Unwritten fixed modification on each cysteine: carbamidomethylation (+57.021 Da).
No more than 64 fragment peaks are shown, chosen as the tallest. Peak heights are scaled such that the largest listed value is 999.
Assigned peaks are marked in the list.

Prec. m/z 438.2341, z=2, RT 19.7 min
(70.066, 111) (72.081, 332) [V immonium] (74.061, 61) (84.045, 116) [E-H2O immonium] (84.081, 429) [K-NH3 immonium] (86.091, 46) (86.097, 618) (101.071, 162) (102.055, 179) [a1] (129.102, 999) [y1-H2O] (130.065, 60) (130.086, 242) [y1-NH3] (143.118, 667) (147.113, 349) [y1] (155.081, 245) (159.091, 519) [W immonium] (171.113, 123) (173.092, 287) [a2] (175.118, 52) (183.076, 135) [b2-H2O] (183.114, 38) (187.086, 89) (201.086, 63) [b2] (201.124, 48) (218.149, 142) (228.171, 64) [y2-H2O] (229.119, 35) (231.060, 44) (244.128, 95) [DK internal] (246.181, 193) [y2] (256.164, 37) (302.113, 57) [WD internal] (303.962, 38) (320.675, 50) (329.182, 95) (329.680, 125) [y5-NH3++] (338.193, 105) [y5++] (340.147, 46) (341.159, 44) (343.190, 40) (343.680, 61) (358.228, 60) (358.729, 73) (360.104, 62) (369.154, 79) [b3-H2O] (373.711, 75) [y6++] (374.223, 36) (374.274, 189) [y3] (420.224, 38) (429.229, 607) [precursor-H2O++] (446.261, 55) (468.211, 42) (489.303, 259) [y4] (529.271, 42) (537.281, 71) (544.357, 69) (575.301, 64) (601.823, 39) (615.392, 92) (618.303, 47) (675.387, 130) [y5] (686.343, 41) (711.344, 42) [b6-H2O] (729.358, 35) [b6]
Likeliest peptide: EAWDKVK [firm, 99%]
PTMs: none | Chemical formula: C40H62N10O12 | Calculated monoisotopic mass: 874.4549 Da | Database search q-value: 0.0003 | Taxon: Mus musculus | Measured neutral mass: 874.454 Da

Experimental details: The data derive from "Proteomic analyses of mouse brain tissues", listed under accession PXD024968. Species: Mus musculus. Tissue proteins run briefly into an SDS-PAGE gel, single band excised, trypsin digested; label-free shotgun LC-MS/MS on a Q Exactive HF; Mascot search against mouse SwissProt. Protease: trypsin. Setup: Q Exactive HF, HCD.